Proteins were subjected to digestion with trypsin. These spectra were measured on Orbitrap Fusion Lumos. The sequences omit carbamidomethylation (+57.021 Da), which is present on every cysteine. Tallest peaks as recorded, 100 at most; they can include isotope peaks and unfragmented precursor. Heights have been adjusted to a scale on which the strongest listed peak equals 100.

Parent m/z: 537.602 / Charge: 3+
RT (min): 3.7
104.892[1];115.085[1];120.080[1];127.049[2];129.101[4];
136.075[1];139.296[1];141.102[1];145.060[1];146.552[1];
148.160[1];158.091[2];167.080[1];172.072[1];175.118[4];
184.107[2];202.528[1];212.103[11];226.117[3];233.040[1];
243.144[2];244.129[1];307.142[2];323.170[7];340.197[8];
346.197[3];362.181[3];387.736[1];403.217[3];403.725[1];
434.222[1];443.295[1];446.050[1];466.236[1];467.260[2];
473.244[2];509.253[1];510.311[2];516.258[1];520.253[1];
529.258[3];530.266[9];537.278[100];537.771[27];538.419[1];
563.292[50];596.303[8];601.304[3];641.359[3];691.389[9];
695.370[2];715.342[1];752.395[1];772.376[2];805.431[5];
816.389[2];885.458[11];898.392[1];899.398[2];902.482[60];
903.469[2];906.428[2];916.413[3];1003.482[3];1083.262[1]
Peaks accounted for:
m/z 175.118: y1
m/z 473.244: y5
m/z 530.266: y6
m/z 601.304: y7
m/z 715.342: y8
m/z 772.376: y9
m/z 916.413: y11
m/z 244.129: b2
m/z 596.303: b6
m/z 695.370: b7
m/z 752.395: b8
m/z 158.091: y1-17
m/z 899.398: y11-17
m/z 226.117: b2-18
m/z 323.170: b3-18
Likeliest peptide: KDPPSAVGSGNAGGSGPR
Match confidence: high, 99%
Mods: none
Formula: C65H107N23O25
Bond coverage: 10 of 17
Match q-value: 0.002
Observed mass: 1609.784 Da
Probable second peptide in the scan: GDPNKPSGFR (2+), giving y4 466.236, y5 563.292, y6 691.389, y7 805.431, y8 902.482